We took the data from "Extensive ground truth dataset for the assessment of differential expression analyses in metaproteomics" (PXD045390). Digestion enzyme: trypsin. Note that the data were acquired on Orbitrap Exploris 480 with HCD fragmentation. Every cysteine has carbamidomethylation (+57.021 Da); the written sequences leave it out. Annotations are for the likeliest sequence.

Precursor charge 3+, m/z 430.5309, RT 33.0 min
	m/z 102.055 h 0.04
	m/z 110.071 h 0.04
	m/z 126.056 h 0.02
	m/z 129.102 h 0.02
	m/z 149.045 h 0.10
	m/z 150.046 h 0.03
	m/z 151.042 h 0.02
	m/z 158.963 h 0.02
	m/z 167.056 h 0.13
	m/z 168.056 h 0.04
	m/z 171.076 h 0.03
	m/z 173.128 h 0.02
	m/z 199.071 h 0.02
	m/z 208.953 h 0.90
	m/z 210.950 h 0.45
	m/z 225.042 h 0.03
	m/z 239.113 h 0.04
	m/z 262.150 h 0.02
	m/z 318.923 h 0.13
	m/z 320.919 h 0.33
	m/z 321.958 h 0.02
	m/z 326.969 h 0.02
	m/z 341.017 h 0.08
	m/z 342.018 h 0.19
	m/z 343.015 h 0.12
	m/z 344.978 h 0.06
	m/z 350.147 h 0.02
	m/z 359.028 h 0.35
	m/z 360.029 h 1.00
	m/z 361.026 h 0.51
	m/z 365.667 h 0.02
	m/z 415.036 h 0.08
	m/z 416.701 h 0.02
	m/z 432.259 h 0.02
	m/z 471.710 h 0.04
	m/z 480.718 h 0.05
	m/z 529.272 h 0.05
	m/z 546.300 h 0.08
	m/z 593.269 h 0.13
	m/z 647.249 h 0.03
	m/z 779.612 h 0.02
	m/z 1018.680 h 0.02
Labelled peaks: y2+ +SR (262.150) | y5+ +PM[Oxidation]S (593.269) | y6++ +H (365.667) | y8++ +ET (480.718) | y5-CH4SO+ (529.272) | y8-H2O++ (471.710) | b2-H2O+ (199.071) | a1+ (102.055) | immonium H (110.071)
Candidates, best first:
1. ESIETHPM[Oxidation]SSR - 0.90
PTMs: oxidation on M8
Monoisotopic mass: 1288.5718 Da
Precursor error: -0.7 ppm
Backbone bonds with an ion: 4 of 10
From protein: Uncharacterized protein (RL0239, Q1MMS4)
Position in protein: 117-127
Measured neutral mass: 1288.571 Da